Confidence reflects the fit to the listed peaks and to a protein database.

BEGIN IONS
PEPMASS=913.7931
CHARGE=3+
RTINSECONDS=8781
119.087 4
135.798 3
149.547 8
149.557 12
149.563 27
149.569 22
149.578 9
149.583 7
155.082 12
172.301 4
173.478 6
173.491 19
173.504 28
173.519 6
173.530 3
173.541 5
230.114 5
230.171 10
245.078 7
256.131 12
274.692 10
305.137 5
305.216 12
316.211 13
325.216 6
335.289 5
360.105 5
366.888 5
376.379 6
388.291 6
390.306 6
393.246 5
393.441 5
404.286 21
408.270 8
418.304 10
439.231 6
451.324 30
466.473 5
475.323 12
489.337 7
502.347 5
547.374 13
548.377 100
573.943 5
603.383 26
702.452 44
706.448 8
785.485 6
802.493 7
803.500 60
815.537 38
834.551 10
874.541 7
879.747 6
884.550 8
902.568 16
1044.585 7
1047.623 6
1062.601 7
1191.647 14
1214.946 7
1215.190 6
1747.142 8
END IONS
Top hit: (+304.21)-VAQVLSC(+57.02)EGEDEDEAPGTPK(+304.21)
Conf.: confident, 99%
Other possibilities: none
Elemental formula: C103[13C]14H189N25[15N]4O43S; Theoretical neutral mass: 2738.3566 Da; Error: +0.3 ppm; Intensity explained: 59%; Cleavages seen: 14 of 19; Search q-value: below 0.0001
Fragment ions:
m/z 451.324: y1 +K(+304.21)
m/z 548.377: y2 +P
m/z 274.692: y2²⁺
m/z 325.216: y3²⁺ +T
m/z 706.448: y4 +G
m/z 803.500: y5 +P
m/z 874.541: y6 +A
m/z 404.286: b1 +(+304.21)-V
m/z 475.323: b2 +A
m/z 603.383: b3 +Q
m/z 702.452: b4 +V
m/z 815.537: b5 +L
m/z 902.568: b6 +S
m/z 1062.601: b7 +C(+57.02)
m/z 1191.647: b8 +E
m/z 316.211: y3-H2O²⁺
m/z 785.485: y5-H2O
m/z 393.246: y5-H2O²⁺
m/z 1044.585: b7-H2O
m/z 155.082: int(PG)
m/z 245.078: int(ED)
m/z 256.131: int(PGT)
m/z 360.105: int(DED)
m/z 305.216: cleaved tag

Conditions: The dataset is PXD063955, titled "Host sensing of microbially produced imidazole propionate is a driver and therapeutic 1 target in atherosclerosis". This one is from Mus musculus. The digest was prepared with trypsin. Acquisition: HCD on Orbitrap Fusion.